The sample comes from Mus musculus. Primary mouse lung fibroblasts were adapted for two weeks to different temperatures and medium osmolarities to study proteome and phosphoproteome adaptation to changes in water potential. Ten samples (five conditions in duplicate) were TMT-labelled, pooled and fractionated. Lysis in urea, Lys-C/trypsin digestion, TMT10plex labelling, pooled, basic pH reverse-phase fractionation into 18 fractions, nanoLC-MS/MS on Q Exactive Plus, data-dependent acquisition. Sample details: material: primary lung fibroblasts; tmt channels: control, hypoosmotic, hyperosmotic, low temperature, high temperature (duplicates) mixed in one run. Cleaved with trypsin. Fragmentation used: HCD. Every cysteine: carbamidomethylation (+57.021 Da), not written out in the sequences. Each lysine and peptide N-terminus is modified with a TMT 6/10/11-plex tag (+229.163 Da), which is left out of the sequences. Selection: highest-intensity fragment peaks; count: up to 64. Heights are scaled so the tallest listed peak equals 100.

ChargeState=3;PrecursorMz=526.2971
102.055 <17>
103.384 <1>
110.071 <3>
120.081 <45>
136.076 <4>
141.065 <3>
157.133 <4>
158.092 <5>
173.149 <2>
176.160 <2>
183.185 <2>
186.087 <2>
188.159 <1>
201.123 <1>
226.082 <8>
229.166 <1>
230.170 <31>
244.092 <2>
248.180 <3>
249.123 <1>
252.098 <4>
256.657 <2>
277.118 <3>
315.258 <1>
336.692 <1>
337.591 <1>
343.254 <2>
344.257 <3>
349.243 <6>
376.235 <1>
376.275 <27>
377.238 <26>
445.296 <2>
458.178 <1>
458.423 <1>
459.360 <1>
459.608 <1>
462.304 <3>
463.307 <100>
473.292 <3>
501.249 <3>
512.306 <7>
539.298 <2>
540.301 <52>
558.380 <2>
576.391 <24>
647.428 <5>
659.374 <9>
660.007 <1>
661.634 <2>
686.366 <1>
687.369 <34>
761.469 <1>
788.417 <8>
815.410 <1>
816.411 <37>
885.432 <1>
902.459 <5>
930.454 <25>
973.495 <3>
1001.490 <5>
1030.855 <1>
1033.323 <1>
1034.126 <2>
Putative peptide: FYFENALSK
Estimated probability: 99%
Chemical formula: C70[13C]8H115N13[15N]2O19
Error: -0.5 ppm
Share of listed intensity explained: 88%
Protein: Calcium/calmodulin-dependent protein kinase type II subunit delta (Camk2d, Q6PHZ2)
Position in protein: 397-405
Taxon: Mus musculus
Peak labels:
376.275: y1+
463.307: y2+
576.391: y3+
647.428: y4+
761.469: y5+
377.238: b1+
540.301: b2+
687.369: b3+
816.411: b4+
930.454: b5+
1001.490: b6+
445.296: y2-H2O+
558.380: y3-H2O+
349.243: a1+
512.306: a2+
659.374: a3+
788.417: a4+
902.459: a5+
973.495: a6+
158.092: internal-NA-CO
186.087: internal-NA
201.123: internal-LS
226.082: internal-EN-H2O
244.092: internal-EN
249.123: internal-FE-CO
277.118: internal-FE
102.055: imm. E
120.081: imm. F
136.076: imm. Y
230.170: tag ion